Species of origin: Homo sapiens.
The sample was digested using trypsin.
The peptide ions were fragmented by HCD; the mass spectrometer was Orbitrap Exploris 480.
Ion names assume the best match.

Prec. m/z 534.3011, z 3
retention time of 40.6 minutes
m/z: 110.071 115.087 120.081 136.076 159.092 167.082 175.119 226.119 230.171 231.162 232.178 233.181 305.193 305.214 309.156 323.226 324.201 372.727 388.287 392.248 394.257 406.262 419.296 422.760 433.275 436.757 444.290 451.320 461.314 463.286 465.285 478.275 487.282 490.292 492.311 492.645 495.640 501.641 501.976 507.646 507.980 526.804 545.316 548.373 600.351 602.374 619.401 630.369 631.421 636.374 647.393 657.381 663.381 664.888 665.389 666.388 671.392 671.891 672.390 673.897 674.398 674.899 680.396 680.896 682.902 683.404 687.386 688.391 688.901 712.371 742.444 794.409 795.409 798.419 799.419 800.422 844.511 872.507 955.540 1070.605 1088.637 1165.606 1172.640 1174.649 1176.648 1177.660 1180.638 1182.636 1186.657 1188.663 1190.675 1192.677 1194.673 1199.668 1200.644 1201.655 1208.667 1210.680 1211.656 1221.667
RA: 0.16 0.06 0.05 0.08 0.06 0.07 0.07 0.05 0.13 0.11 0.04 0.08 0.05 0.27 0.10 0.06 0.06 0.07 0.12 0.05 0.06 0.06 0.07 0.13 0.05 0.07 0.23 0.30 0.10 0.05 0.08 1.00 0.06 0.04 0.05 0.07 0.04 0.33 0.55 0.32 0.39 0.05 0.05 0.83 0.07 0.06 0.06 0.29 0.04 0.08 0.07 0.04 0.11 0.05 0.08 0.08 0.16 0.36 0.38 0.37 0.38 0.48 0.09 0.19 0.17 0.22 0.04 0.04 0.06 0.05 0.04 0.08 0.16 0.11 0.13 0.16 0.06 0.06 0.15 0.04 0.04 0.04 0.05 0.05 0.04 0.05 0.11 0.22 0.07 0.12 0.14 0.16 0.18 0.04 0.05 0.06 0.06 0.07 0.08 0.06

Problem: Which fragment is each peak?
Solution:
451.320: y1
548.373: y2
461.314: b1
231.162: b1^2
647.393: b2
324.201: b2^2
372.727: b3^2
872.507: b4
436.757: b4^2
630.369: b2-NH3
955.540: b5-H3PO4
478.275: b5-H3PO4^2
526.804: b6-H3PO4^2
619.401: a2
844.511: a4
501.641: p-H3PO4^3
159.092: Imm-W
305.214: intact tag
501.976: p-H3PO4^3 isotope

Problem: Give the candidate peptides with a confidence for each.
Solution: {"[+304.2071]-RWPQT[+79.9663]PK[+304.2071]": "firm, 99%"}